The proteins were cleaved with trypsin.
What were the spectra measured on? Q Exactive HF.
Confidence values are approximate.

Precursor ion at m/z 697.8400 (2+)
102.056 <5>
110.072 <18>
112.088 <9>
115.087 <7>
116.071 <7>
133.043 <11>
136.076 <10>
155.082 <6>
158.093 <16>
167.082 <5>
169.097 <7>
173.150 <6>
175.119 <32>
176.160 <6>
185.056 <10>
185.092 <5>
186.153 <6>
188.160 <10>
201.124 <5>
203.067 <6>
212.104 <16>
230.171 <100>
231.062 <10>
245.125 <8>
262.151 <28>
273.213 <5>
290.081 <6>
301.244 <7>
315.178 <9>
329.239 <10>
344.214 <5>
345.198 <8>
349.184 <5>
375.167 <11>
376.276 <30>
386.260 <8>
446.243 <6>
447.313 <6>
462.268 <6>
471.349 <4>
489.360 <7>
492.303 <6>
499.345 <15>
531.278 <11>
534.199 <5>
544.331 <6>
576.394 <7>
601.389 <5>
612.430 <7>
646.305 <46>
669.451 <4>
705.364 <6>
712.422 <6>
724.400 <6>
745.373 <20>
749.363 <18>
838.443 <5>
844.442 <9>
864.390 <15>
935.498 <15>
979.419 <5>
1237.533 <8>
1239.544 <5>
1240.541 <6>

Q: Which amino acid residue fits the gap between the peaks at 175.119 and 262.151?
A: gap=87.032; residue=serine (S); residue mass=87.032

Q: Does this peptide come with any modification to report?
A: The answer is yes: a TMT 6/10/11-plex tag on the N-terminus and carbamidomethylation on C6.

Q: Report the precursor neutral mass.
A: From (m/z − 1.00728) × 2 we get 1393.665 Da.

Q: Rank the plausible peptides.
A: (tmt)-WDDVVC(cam)ESR
Reliability: 90%

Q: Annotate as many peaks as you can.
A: imm(E) 102.056 | imm(R-NH3) 112.088 | imm(C(cam)) 133.043 | y1-NH3 158.093 | y1 175.119 | intact tag 230.171 | y2-NH3 245.125 | y2 262.151 | b2 531.278 | y4-NH3 534.199 | b3 646.305 | b4 745.373 | y6 749.363 | b5 844.442 | y7 864.390 | y8 979.419

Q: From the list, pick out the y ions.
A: y1, y2, y6, y7 and y8.

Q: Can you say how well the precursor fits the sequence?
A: The calculated value is m/z 697.8322, and the resulting error is +11.1 ppm.